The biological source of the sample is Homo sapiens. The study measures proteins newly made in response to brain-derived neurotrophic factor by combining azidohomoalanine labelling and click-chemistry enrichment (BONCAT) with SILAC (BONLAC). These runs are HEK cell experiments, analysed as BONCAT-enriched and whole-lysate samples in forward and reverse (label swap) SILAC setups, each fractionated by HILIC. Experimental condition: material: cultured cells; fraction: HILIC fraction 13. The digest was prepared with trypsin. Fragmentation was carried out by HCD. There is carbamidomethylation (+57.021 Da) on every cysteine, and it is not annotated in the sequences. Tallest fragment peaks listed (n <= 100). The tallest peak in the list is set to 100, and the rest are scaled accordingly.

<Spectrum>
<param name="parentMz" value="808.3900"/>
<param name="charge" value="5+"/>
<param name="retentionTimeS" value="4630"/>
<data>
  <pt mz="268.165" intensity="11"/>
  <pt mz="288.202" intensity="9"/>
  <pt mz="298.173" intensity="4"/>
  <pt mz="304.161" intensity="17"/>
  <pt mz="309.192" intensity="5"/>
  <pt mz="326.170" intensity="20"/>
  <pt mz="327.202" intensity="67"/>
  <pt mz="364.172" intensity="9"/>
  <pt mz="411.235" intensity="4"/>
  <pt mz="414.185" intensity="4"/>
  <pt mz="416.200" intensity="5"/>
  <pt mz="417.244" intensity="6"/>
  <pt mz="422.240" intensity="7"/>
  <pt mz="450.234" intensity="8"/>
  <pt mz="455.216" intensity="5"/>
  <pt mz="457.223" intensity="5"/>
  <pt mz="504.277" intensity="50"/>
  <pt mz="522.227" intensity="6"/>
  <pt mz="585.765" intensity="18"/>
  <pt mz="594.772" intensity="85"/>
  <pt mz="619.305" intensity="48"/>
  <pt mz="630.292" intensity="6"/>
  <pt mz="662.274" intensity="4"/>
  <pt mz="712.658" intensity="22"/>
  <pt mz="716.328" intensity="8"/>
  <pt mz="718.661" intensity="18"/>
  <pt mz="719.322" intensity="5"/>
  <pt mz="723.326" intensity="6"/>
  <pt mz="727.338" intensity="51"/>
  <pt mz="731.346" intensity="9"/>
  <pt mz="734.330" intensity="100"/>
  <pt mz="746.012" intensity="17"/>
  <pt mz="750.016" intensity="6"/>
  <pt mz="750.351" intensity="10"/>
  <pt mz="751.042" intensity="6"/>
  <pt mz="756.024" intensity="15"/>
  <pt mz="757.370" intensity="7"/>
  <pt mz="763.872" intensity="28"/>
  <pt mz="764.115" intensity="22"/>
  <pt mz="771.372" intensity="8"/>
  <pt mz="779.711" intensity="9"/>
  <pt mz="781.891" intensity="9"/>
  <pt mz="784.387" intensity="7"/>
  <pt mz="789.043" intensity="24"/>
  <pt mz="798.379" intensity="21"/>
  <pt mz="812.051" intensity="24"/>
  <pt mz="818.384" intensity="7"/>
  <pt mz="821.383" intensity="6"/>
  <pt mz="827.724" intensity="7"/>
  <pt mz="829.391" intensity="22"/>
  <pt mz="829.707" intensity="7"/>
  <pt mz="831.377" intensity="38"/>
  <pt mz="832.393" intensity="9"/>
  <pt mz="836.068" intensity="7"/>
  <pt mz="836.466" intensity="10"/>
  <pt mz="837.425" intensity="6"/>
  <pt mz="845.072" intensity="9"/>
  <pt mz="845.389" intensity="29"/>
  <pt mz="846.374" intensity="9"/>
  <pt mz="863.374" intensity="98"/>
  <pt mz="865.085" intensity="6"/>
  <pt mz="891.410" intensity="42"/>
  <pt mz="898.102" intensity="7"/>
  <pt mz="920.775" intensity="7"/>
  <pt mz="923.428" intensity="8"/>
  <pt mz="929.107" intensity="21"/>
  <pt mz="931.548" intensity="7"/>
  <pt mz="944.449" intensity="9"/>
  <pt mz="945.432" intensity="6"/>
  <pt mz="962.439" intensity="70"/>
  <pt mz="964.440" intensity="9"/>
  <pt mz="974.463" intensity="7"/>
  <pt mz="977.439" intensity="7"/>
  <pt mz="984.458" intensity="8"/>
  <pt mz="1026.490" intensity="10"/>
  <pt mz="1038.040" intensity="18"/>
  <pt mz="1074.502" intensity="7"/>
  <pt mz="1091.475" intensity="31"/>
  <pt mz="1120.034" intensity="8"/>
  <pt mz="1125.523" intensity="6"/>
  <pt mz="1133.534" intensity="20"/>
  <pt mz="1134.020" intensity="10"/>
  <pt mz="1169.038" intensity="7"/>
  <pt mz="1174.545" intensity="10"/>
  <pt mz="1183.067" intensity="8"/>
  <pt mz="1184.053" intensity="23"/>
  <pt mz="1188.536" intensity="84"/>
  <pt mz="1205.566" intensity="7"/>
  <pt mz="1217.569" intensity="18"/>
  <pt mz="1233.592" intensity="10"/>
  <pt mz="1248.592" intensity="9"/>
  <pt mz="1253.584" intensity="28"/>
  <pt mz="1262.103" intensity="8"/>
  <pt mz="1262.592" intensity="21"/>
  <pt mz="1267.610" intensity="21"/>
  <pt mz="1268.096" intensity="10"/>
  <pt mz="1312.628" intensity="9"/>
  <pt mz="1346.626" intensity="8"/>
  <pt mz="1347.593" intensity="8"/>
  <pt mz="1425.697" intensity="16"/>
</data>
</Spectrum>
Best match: NLVGETNEETSMRNPDRPTHLSLVSAPEVEDDSLER as its M+1 isotope (confidence 0.75) / NLVGETN(+0.98)EETSMRNPDRPTHLSLVSAPEVEDDSLER (confidence 0.05) / NLVGETNEETSMRN(+0.98)PDRPTHLSLVSAPEVEDDSLER (confidence 0.05)
From protein: ATP-dependent RNA helicase DHX8 (DHX8, Q14562)
Annotation (top candidate):
734.330 → y6
863.374 → y7
594.772 → y10²⁺
1188.536 → y10
962.439 → y8
327.202 → b3
504.277 → y4
619.305 → y5
1091.475 → y9
326.170 → internal PEV
585.765 → y10-H2O²⁺
304.161 → y2
771.372 → y14-NH3²⁺
716.328 → y6-H2O
630.292 → y11²⁺
417.244 → y3
309.192 → b3-H2O
455.216 → internal PEVE